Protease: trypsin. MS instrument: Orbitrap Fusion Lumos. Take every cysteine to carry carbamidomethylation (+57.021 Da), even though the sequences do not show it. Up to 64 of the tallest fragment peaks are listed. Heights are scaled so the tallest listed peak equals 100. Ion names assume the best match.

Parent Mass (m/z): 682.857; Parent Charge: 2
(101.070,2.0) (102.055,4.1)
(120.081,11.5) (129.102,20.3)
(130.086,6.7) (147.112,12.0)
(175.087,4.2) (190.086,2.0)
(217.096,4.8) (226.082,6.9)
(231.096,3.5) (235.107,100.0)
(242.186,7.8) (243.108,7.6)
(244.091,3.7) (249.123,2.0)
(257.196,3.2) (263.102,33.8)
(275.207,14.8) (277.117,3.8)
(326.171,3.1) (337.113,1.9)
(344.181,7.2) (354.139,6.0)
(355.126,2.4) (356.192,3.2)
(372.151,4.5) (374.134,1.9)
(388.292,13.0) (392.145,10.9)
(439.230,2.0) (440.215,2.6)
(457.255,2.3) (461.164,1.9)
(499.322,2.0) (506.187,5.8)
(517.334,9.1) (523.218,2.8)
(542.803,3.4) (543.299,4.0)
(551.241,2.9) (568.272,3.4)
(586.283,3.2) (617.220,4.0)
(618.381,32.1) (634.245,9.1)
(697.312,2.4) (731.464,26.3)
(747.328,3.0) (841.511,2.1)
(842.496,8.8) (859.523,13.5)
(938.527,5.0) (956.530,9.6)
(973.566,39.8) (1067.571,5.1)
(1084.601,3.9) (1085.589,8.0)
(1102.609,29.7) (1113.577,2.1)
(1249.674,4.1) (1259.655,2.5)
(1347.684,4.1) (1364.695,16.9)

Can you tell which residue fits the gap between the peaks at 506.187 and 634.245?
For a gap of 128.058, the match is glutamine (Q), with residue mass 128.059.

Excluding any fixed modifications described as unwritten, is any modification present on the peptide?
No, none to report.

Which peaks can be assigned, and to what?
* 147.112 = y1
* 275.207 = y2
* 388.292 = y3
* 517.334 = y4
* 618.381 = y5
* 731.464 = y6
* 859.523 = y7
* 973.566 = y8
* 1102.609 = y9
* 1249.674 = y10
* 263.102 = b2
* 392.145 = b3
* 506.187 = b4
* 634.245 = b5
* 747.328 = b6
* 129.102 = y1-H2O
* 130.086 = y1-NH3
* 257.196 = y2-H2O
* 499.322 = y4-H2O
* 841.511 = y7-H2O
* 842.496 = y7-NH3
* 956.530 = y8-NH3
* 1084.601 = y9-H2O
* 1085.589 = y9-NH3
* 542.803 = y9-H2O(2+)
* 543.299 = y9-NH3(2+)
* 374.134 = b3-H2O
* 617.220 = b5-NH3
* 235.107 = a2
* 1364.695 = p
* 226.082 = int. EN-H2O
* 231.096 = int. TE
* 242.186 = int. LK
* 243.108 = int. NQ
* 244.091 = int. EN
* 249.123 = int. FE-CO
* 277.117 = int. FE
* 326.171 = int. ITE-H2O
* 344.181 = int. ITE
* 354.139 = int. ENQ-H2O
* 356.192 = int. NQI
* 372.151 = int. ENQ
* 101.070 = immonium Q
* 102.055 = immonium E
* 120.081 = immonium F

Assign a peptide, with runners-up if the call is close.
DFENQITELKK
ID confidence: 0.99
Alternatives: none

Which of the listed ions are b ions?
b2, b3, b4, b5 and b6.

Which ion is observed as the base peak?
That's a2 at m/z 235.107, in other words the first 2 residues (DF), charge 1+, minus CO.

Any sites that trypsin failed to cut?
1 missed: after K10.